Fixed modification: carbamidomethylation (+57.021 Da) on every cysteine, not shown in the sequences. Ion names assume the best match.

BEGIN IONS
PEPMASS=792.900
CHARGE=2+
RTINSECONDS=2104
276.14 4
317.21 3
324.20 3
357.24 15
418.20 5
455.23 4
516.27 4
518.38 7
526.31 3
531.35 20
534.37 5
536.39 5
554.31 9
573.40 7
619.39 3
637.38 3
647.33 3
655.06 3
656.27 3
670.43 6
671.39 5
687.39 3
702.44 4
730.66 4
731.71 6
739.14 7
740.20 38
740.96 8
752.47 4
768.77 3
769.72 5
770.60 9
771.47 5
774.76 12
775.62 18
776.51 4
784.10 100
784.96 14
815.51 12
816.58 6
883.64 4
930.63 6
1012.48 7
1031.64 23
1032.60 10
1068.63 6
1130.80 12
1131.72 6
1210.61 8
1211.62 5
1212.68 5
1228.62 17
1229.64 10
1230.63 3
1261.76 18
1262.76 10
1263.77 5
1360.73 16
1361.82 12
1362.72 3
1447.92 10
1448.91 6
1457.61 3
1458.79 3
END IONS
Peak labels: 357.24 is y3+; 573.40 is y5+; 702.44 is y6+; 815.51 is y7+; 930.63 is y8+; 1031.64 is y9+; 1130.80 is y10+; 1261.76 is y11+; 1360.73 is y12+; 1447.92 is y13+; 324.20 is b3+; 554.31 is b5+; 770.60 is b7+; 883.64 is b8+; 1012.48 is b9+; 1228.62 is b11+; 536.39 is b5-H2O+; 637.38 is b6-H2O+; 752.47 is b7-H2O+; 1210.61 is b11-H2O+; 526.31 is a5+; 784.10 is prec-H2O++; 771.47 is b7+ iso1; 816.58 is y7+ iso1; 1032.60 is y9+ iso1; 1131.72 is y10+ iso1; 1229.64 is b11+ iso1; 1262.76 is y11+ iso1; 1361.82 is y12+ iso1; 1448.91 is y13+ iso1
Candidates:
  HSVMVTDLQ[Deamidated]TDPLK (very high, 99%)
Modifications: deamidation on Q9 | Elemental formula: C68H113N17O24S | Monoisotopic mass: 1583.7865 Da | Intensity explained: 61% | Bonds covered: 10 of 13 | Taxon: Bacillus subtilis | Precursor neutral mass: 1583.785 Da | Order taken from the database: T10-D11, P12-K14

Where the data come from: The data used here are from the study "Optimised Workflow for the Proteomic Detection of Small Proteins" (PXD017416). The sample was sourced from Bacillus subtilis subsp. subtilis str. 168. The sample: strain: 168 trp+; material: cells (intracellular proteins); extract: Lys-C digest; method: LTQ Orbitrap Elite, CID. For these spectra the fragmentation method was CID. Fragment masses are of low resolution, good to about 0.5 m/z.